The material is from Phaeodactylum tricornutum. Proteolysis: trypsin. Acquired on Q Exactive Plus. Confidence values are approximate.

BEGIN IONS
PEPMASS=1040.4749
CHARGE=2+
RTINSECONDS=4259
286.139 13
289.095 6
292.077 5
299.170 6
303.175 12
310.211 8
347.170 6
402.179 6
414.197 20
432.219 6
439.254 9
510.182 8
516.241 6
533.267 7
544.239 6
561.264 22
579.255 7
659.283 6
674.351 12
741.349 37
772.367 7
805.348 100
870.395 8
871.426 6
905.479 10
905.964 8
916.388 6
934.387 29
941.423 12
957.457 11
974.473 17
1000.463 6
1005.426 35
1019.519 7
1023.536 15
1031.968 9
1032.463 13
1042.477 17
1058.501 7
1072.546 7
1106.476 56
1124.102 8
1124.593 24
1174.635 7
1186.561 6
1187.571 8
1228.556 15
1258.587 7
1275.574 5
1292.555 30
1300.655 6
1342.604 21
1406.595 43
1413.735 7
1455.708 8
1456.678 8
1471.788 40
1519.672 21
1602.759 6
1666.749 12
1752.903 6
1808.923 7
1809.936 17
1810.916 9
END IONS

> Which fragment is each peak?
y2 303.175; y3 432.219; y4 579.255; y6 805.348; y7 934.387; y8 1005.426; y9 1106.476; y10 1292.555; y11 1406.595; y12 1519.672; y13 1666.749; b3 286.139; b4 414.197; b5 561.264; b6 674.351; b8 974.473; y6-CH4SO 741.349; y7-CH4SO 870.395; y7-H2O 916.388; y9-CH4SO 1042.477; y10-CH4SO 1228.556; y11-CH4SO 1342.604; y13-CH4SO 1602.759; b5-NH3 544.239; a5 533.267; parent-NH3++ 1031.968; internal VAQ 299.170; internal AQF 347.170; internal NWT 402.179; parent-NH3++ 13C 1032.463

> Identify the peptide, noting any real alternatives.
DVAQFLNWTAEPEM[Oxidation]EQR
Match confidence: firm

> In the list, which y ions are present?
y2, y3, y4, y6, y7, y8, y9, y10, y11, y12 and y13.

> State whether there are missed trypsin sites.
Count: 0.

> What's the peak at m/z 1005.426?
The ion y8 accounts for m/z 1005.426: the last 8 residues (AEPEMEQR), charge 1+.

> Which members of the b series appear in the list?
b3, b4, b5, b6 and b8.